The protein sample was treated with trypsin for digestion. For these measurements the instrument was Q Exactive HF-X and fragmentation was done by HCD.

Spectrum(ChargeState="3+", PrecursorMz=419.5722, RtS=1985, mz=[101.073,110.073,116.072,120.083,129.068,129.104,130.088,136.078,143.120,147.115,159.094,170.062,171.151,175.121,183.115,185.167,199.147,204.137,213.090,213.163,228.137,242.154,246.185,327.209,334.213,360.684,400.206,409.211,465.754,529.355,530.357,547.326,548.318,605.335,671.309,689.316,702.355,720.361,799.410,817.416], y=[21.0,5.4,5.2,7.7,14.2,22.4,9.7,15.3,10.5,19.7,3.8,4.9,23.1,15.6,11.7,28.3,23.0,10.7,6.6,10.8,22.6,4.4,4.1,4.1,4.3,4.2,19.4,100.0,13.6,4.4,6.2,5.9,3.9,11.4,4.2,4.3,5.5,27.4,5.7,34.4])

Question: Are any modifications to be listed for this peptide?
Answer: Yes, this peptide has deamidation on N7.

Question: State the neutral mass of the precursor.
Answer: That works out to 1255.695 Da: (m/z − 1.00728) × 3.

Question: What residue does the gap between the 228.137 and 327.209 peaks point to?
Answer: gap=99.072; residue=valine (V); residue mass=99.068

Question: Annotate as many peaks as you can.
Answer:
| m/z | ion |
|---|---|
| 101.073 | a2 |
| 129.068 | b2 |
| 129.104 | y1-H2O |
| 130.088 | y1-NH3 |
| 147.115 | y1 |
| 171.151 | internal VV-CO |
| 185.167 | internal VL-CO |
| 199.147 | internal VV |
| 213.090 | internal PN[Deamidated] |
| 213.163 | internal VL |
| 228.137 | b3 |
| 327.209 | b4 |
| 360.684 | y7^2 |
| 400.206 | y8-H2O^2 |
| 409.211 | y8^2 |
| 465.754 | y9^2 |
| 605.335 | y6 |
| 702.355 | y7-H2O |
| 720.361 | y7 |
| 799.410 | y8-H2O |
| 817.416 | y8 |

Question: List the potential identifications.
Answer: GAVVLPN[Deamidated]GTGKDK (near certain, 99%)

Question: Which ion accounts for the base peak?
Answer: Ion y8^2 is the peak at m/z 409.211: the last 8 residues (PNGTGKDK), charge 2+.

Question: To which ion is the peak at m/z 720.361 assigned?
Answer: m/z 720.361 represents y7, namely the last 7 residues (NGTGKDK), charge 1+.